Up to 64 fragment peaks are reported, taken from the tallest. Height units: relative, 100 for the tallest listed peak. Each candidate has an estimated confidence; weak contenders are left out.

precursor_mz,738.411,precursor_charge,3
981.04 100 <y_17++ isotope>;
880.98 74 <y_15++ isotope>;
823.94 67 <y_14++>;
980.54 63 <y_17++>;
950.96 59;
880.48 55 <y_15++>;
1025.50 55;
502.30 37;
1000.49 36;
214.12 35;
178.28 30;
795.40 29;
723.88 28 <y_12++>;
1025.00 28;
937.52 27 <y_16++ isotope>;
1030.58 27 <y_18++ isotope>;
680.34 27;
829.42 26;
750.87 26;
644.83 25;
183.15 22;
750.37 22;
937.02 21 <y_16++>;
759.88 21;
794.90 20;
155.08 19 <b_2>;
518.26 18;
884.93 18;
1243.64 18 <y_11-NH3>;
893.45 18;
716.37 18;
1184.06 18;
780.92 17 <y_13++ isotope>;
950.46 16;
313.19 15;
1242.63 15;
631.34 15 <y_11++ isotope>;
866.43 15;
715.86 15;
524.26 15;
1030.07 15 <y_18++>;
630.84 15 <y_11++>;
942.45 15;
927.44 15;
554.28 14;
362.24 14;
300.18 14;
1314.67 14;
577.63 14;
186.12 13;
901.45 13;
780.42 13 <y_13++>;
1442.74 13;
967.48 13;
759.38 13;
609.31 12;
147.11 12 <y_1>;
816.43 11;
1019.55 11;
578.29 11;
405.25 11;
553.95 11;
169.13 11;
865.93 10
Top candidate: GPVSLLSLWSNRINTANSRK
Match confidence: high, 90%
Mods: none; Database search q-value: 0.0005; Residues the ladder does not order: G1-P2, S10-R19

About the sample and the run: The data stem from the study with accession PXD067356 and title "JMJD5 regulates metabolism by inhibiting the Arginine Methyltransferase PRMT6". Species listed for the study: Homo sapiens and Mus musculus. The study asks how the dioxygenase JMJD5 acts on its targets and identifies arginine hydroxylation of ISY1, which then inhibits PRMT6. These runs analyse ISY1 in the presence of wild-type or catalytically dead JMJD5, in triplicate, presumably to detect the JMJD5-dependent hydroxylation. Recorded for this sample: genotype: JMJD5 wild type. The protein sample was treated with trypsin for digestion. Fragment spectra were generated by HCD and measured on Orbitrap Fusion Lumos.